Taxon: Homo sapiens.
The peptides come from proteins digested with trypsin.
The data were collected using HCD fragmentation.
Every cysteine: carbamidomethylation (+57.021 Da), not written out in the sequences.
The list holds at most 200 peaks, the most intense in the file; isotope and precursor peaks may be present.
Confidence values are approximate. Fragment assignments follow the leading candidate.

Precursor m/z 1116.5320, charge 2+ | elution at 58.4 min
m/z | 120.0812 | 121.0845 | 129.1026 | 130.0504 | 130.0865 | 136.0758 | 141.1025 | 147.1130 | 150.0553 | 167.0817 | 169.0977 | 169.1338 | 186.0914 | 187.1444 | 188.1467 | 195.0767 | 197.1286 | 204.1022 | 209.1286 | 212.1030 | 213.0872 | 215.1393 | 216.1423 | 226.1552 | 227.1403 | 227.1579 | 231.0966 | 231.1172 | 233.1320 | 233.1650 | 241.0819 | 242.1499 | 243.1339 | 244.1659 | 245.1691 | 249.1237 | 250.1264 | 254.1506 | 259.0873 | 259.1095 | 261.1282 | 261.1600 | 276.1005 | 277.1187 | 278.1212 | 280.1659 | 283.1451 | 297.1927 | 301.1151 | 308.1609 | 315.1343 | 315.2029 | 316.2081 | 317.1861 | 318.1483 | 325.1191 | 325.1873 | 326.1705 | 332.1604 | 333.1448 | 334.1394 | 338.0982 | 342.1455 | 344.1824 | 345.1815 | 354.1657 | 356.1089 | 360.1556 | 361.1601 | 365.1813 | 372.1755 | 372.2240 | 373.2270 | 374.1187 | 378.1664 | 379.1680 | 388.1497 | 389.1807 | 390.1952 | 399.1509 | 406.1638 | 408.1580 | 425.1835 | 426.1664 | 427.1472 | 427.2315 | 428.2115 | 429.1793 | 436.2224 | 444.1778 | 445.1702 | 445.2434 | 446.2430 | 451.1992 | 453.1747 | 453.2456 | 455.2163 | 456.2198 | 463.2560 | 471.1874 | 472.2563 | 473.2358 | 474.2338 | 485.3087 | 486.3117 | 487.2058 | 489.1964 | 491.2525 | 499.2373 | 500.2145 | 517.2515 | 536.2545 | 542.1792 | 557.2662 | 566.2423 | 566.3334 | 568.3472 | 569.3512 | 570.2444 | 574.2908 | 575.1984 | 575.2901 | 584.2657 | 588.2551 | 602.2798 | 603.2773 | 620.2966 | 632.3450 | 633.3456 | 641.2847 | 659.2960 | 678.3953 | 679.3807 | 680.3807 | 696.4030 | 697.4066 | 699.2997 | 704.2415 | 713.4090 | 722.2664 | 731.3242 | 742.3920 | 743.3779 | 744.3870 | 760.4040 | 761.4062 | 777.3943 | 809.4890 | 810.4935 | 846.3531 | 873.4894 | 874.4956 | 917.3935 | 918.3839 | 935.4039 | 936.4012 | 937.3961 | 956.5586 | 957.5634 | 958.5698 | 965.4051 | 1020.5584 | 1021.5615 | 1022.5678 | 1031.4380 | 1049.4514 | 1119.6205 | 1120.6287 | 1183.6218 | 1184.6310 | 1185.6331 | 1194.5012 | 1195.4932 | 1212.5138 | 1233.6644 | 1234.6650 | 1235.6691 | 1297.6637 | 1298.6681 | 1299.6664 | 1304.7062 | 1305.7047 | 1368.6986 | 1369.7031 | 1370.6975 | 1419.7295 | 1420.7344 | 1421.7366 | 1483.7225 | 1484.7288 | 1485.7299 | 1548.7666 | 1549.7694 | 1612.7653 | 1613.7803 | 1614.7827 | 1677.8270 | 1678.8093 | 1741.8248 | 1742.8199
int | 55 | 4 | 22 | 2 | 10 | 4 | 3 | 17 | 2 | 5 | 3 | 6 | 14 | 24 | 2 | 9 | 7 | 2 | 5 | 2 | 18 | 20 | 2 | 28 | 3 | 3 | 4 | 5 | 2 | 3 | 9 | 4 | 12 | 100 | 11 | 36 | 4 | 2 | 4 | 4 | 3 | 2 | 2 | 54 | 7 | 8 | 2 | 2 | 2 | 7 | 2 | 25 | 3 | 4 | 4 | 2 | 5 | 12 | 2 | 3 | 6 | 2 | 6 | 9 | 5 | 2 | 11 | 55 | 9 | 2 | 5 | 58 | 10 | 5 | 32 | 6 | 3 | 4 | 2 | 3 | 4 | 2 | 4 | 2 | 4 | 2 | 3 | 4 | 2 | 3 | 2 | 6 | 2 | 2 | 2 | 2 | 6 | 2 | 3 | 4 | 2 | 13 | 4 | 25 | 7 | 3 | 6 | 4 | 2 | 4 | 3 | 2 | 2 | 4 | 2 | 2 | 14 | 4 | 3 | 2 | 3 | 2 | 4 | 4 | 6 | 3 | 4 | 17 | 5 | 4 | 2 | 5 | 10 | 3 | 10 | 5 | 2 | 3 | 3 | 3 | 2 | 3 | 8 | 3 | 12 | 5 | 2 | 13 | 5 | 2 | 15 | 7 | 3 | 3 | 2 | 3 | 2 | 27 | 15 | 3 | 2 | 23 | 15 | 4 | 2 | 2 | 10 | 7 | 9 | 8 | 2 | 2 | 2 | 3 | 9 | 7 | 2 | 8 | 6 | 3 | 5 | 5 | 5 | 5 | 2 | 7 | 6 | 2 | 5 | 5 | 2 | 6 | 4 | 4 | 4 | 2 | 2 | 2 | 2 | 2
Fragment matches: 147.1130 -> y1 +K | 244.1659 -> y2 +P | 315.2029 -> y3 +A | 372.2240 -> y4 +G | 485.3087 -> y5 +I | 632.3450 -> y6 +M[Oxidation] | 760.4040 -> y7 +Q | 873.4894 -> y8 +L | 1020.5584 -> y9 +F | 1183.6218 -> y10 +Y | 1297.6637 -> y11 +N | 1368.6986 -> y12 +A | 1483.7225 -> y13 +D | 1612.7653 -> y14 +E | 1741.8248 -> y15 +E | 277.1187 -> b2 +FE | 378.1664 -> b3 +T | 491.2525 -> b4 +L | 620.2966 -> b5 +E | 935.4039 -> b8 +EDA | 1049.4514 -> b9 +N | 1212.5138 -> b10 +Y | 129.1026 -> y1-H2O | 130.0865 -> y1-NH3 | 226.1552 -> y2-H2O | 227.1403 -> y2-NH3 | 297.1927 -> y3-H2O | 568.3472 -> y6-CH4SO | 696.4030 -> y7-CH4SO | 743.3779 -> y7-NH3 | 809.4890 -> y8-CH4SO | 956.5586 -> y9-CH4SO | 1119.6205 -> y10-CH4SO | 1233.6644 -> y11-CH4SO | 1304.7062 -> y12-CH4SO | 1419.7295 -> y13-CH4SO | 1548.7666 -> y14-CH4SO | 259.1095 -> b2-H2O | 360.1556 -> b3-H2O | 473.2358 -> b4-H2O | 602.2798 -> b5-H2O | 731.3242 -> b6-H2O | 846.3531 -> b7-H2O | 917.3935 -> b8-H2O | 1031.4380 -> b9-H2O | 1194.5012 -> b10-H2O | 249.1237 -> a2 | 463.2560 -> a4 | 141.1025 -> internal AP-CO | 169.0977 -> internal AP | 187.1444 -> internal TL-CO | 197.1286 -> internal TL-H2O | 213.0872 -> internal ET-H2O | 215.1393 -> internal TL | 231.0966 -> internal ET | 233.1320 -> internal M[Oxidation]I-CO | 233.1650 -> internal FL-CO | 242.1499 -> internal LQ | 243.1339 -> internal LE | 261.1282 -> internal M[Oxidation]I | 261.1600 -> internal FL | 276.1005 -> internal QM[Oxidation] | 301.1151 -> internal DAN | 318.1483 -> internal M[Oxidation]IG | 326.1705 -> internal ETL-H2O | 344.1824 -> internal ETL | 354.1657 -> internal LEE-H2O | 356.1089 -> internal EED-H2O | 372.1755 -> internal LEE | 374.1187 -> internal EED | 425.1835 -> internal NYF | 487.2058 -> internal LEED | 536.2545 -> internal FLQM[Oxidation] | 120.0812 -> imm F | 136.0758 -> imm Y | 121.0845 -> imm F iso1 | 188.1467 -> internal TL-CO iso1 | 216.1423 -> internal TL iso1 | 227.1579 -> y2-H2O iso1 | 245.1691 -> y2 iso1 | 250.1264 -> a2 iso1 | 278.1212 -> b2 iso1 | 316.2081 -> y3 iso1 | 361.1601 -> b3-H2O iso1 | 373.2270 -> y4 iso1 | 379.1680 -> b3 iso1 | 486.3117 -> y5 iso1 | 569.3512 -> y6-CH4SO iso1 | 603.2773 -> b5-H2O iso1 | 633.3456 -> y6 iso1 | 697.4066 -> y7-CH4SO iso1 | 744.3870 -> y7-NH3 iso1 | 761.4062 -> y7 iso1 | 810.4935 -> y8-CH4SO iso1 | 874.4956 -> y8 iso1 | 957.5634 -> y9-CH4SO iso1 | 958.5698 -> y9-CH4SO iso2 | 1021.5615 -> y9 iso1 | 1022.5678 -> y9 iso2 | 1120.6287 -> y10-CH4SO iso1 | 1184.6310 -> y10 iso1 | 1185.6331 -> y10 iso2 | 1234.6650 -> y11-CH4SO iso1 | 1235.6691 -> y11-CH4SO iso2 | 1298.6681 -> y11 iso1 | 1299.6664 -> y11 iso2 | 1305.7047 -> y12-CH4SO iso1 | 1369.7031 -> y12 iso1 | 1370.6975 -> y12 iso2 | 1420.7344 -> y13-CH4SO iso1 | 1421.7366 -> y13-CH4SO iso2 | 1484.7288 -> y13 iso1 | 1485.7299 -> y13 iso2 | 1549.7694 -> y14-CH4SO iso1 | 1613.7803 -> y14 iso1 | 1614.7827 -> y14 iso2 | 1742.8199 -> y15 iso1
Plausible peptides:
- FETLEEDANYFLQM[Oxidation]IGAPK: 99%
Elemental formula: C101H150N22O33S
Precursor error: +1.7 ppm
Organism: Homo sapiens
Measured neutral mass: 2231.049 Da